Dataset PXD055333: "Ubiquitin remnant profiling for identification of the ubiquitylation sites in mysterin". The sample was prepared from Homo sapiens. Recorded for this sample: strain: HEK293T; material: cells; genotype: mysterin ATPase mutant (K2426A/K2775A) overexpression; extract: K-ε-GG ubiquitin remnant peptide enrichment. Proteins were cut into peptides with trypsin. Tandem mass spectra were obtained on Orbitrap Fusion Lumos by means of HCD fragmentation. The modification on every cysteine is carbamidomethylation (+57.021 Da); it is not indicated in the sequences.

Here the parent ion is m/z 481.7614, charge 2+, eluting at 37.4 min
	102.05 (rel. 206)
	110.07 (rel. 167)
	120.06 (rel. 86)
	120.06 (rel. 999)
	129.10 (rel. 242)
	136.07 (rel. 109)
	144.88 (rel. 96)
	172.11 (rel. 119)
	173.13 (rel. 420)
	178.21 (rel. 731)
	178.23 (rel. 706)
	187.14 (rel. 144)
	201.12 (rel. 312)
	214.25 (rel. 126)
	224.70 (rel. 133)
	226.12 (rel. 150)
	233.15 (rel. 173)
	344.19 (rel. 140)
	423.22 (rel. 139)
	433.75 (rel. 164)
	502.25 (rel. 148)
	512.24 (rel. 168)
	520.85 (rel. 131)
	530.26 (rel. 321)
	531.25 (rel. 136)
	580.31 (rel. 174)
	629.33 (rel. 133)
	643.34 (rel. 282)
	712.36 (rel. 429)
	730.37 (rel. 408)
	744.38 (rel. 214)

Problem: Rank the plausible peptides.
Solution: VTK(gg)GETLT
Assignment confidence: 0.99
Lower-ranked matches: none

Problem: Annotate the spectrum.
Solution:
102.05 y1-H2O
120.06 y1
173.13 a2
201.12 b2
233.15 y2
423.22 y7-H2O 2+
502.25 y5-H2O
530.26 internal TK(gg)GE
629.33 b5
712.36 b6-H2O
730.37 b6
744.38 y6-H2O

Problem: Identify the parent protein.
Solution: Protein BRICK1 (BRK1, Q8WUW1), residues 68 to 75.